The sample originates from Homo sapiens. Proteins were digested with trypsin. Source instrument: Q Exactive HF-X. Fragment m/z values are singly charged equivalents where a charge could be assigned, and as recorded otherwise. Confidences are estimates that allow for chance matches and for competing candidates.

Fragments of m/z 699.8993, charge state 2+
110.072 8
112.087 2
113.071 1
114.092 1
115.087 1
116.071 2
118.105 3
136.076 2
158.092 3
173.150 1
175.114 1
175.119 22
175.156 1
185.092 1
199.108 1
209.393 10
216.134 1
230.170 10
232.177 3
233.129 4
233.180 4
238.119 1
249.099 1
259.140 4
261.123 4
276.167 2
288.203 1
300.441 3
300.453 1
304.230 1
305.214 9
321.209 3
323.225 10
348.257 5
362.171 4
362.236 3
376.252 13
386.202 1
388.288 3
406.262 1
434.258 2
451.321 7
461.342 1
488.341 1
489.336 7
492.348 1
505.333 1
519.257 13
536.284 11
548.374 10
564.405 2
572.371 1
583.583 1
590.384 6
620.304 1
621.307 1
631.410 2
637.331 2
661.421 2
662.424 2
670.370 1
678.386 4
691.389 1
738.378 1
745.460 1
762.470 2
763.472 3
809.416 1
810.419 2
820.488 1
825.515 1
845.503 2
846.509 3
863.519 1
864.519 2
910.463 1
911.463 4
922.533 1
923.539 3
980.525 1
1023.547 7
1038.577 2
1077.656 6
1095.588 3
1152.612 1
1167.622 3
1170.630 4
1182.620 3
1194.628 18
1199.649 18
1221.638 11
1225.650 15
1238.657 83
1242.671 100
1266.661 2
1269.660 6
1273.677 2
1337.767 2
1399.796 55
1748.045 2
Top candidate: [TMTpro]-ALTATTPYTR (very strong)
Mods: a TMTpro tag on the N-terminus; Elemental formula: C56[13C]7H104N14[15N]2O19; Monoisotopic mass: 1397.7839 Da; Precursor mass error: +0.1 ppm; Explained intensity: 20%; Cleavages seen: 8 of 9; Protein: D-beta-hydroxybutyrate dehydrogenase, mitochondrial (BDH1, Q02338); Protein positions: 305-314; Neutral mass: 1397.784 Da; Stretches of unproven order: P7-Y8
Marked peaks:
- imm(R-NH3), 112.087
- imm(Y), 136.076
- y1-NH3, 158.092
- y1, 175.119
- y2-NH3, 259.140
- y2, 276.167
- cleaved tag, 305.214
- a1, 348.257
- b1, 376.252
- a2, 461.342
- b2, 489.336
- y4-NH3, 519.257
- y4, 536.284
- b3-H2O, 572.371
- b3, 590.384
- y5-NH3, 620.304
- y5, 637.331
- b4, 661.421
- prec-NH3^2, 691.389
- y6, 738.378
- b5, 762.470
- y7, 809.416
- b6-H2O, 845.503
- b6, 863.519
- y8, 910.463
- y9, 1023.547